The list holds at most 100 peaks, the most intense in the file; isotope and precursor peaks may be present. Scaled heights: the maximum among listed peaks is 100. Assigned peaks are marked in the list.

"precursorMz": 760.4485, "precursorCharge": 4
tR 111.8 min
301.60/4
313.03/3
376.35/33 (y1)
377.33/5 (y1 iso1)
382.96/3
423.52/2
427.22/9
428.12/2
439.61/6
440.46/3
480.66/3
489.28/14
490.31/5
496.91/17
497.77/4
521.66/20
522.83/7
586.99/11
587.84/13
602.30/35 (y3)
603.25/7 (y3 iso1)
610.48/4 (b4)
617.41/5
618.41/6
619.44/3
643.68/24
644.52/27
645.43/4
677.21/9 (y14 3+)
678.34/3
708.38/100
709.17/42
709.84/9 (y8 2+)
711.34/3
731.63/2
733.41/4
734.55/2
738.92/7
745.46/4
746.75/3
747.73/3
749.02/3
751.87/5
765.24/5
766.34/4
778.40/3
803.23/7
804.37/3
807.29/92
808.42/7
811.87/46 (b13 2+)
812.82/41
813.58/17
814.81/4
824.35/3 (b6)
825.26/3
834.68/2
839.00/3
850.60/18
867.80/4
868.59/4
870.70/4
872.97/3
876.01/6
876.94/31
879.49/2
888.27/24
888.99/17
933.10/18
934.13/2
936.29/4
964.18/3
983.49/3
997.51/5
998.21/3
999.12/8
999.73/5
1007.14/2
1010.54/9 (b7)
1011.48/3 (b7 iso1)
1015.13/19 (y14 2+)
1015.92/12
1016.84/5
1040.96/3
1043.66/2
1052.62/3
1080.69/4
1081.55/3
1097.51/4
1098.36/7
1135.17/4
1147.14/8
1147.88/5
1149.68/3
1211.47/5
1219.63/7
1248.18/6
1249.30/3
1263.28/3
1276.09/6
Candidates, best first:
  (+229.16)-LPGILTWPTSNVIIEESK(+229.16)PEK(+229.16): 98%
Chemical formula: C132[13C]12H235N28[15N]3O39; Theoretical neutral mass: 3037.7672 Da; Precursor mass error: -0.8 ppm; Intensity explained: 18%; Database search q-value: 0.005; Protein: E3 ubiquitin-protein ligase TTC3 (Ttc3, O88196)

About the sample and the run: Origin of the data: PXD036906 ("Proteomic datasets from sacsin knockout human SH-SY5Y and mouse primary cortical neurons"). The sample comes from Mus musculus. Cleaved with trypsin. MS2 fragmentation method: CID. Fragment tolerance: 0.5 m/z.